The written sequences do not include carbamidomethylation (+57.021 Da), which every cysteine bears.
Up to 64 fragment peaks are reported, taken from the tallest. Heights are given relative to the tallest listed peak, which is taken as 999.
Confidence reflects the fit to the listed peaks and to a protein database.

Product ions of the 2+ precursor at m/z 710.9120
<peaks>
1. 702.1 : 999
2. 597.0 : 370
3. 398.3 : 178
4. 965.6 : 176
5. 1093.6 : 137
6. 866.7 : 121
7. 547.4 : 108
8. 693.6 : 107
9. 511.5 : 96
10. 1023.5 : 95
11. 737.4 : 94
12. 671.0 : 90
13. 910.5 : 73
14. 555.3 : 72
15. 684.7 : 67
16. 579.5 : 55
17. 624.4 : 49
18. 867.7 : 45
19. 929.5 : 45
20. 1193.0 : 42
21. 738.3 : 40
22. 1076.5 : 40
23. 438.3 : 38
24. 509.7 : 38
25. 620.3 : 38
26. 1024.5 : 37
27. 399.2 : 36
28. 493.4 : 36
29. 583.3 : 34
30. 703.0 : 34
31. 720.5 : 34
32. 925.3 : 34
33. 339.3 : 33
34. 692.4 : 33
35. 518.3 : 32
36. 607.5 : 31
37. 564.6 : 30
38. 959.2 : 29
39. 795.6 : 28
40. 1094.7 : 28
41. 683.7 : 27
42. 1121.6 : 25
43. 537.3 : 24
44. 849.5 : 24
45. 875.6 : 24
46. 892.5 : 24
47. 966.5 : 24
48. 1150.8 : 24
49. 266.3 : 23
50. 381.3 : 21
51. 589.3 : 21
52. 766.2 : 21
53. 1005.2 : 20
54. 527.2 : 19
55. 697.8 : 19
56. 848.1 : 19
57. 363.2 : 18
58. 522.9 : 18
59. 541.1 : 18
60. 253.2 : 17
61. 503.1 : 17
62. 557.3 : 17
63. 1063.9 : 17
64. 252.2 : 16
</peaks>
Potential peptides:
1. EVVGAVELLLNHK (confidence 99%)
PTMs: none
Formula: C64H109N17O19
Monoisotopic mass: 1419.8086 Da
Precursor error: +0.6 ppm
Bond coverage: 8 of 12
Interpreted peaks: 381.3 is y3-NH3; 398.3 is y3; 399.2 is y3 isotope; 438.3 is b5-H2O; 493.4 is y4-H2O; 511.5 is y4; 537.3 is b6-H2O; 547.4 is y10++; 555.3 is b6; 597.0 is y11++; 607.5 is y5-NH3; 624.4 is y5; 702.1 is prec-H2O++; 720.5 is y6-NH3; 737.4 is y6; 738.3 is y6 isotope; 849.5 is y7-NH3; 866.7 is y7; 867.7 is y7 isotope; 892.5 is b9-H2O; 910.5 is b9; 965.6 is y8; 966.5 is y8 isotope; 1023.5 is b10; 1024.5 is b10 isotope; 1093.6 is y10; 1094.7 is y10 isotope

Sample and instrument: The study's record names Mus musculus and Rattus norvegicus. Enzymatic digestion was performed using trypsin. Fragment tolerance: 0.5 m/z.